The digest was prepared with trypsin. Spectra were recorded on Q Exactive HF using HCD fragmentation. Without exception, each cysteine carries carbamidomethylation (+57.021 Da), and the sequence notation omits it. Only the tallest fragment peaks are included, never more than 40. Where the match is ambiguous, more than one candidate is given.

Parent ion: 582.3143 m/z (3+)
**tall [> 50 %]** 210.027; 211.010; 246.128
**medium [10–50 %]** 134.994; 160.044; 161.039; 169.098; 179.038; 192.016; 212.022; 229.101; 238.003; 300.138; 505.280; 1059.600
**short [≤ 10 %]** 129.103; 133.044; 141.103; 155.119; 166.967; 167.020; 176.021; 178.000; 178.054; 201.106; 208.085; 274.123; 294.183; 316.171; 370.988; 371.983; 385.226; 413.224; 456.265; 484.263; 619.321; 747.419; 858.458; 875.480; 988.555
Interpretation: CIPAMIAIQKNPNFK
ID confidence: 99%
Modified residues: only the fixed ones
Chemical formula: C78H129N21O20S2
Explained intensity: 41%
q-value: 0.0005
Residues whose order the peaks leave open: C1-I2, P3-I6, P12-N13, F14-K15
What each peak is: {"129.103": "y1-H2O", "133.044": "a1", "246.128": "a2", "274.123": "b2", "294.183": "y2", "300.138": "internal-PAM", "316.171": "internal-AMI", "413.224": "internal-IPAM", "484.263": "internal-PAMIA", "505.280": "y4", "619.321": "y5", "747.419": "y6", "858.458": "y7-NH3", "875.480": "y7", "988.555": "y8", "1059.600": "y9"}